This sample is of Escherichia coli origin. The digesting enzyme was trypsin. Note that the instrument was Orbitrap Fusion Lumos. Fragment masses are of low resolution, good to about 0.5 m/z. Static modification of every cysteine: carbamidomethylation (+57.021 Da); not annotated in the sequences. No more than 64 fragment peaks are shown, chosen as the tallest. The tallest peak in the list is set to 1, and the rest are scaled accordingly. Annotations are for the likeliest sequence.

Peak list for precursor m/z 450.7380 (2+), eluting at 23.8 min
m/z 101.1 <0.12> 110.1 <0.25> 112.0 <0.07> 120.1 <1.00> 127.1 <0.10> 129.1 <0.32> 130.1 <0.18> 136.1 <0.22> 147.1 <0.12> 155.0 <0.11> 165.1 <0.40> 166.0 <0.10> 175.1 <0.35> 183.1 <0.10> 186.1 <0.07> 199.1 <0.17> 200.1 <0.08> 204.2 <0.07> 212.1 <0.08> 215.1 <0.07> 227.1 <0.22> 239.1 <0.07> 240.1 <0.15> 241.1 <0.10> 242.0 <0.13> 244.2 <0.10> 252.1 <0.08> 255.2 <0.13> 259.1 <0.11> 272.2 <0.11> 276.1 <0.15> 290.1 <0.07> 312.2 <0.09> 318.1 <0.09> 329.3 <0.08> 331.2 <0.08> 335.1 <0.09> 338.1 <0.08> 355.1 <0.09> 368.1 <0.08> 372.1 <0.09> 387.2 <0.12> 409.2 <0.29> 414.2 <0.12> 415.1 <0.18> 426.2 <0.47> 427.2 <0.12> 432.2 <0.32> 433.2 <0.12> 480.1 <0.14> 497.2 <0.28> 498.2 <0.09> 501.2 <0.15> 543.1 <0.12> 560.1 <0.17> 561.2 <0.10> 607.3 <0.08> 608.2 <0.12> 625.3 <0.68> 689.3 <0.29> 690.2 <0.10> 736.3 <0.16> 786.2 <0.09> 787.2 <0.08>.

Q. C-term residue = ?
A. R (arginine).

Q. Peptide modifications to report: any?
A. No, nothing to report.

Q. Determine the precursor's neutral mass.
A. Taking the proton mass 1.00728 off the m/z and then multiplying by 2 gives 899.461 Da.

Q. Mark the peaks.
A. 175.1 y(1), 272.2 y(2), 329.3 y(3), 426.2 y(4), 497.2 y(5), 625.3 y(6), 276.1 b(2), 255.2 y(2)-NH3, 312.2 y(3)-NH3, 409.2 y(4)-NH3, 607.3 y(6)-H2O, 259.1 b(2)-NH3, 387.2 b(3)-NH3, 427.2 y(4) iso1, 498.2 y(5) iso1

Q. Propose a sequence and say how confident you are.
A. FQQAPGPR
Confidence in the match: near certain

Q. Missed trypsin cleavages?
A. None.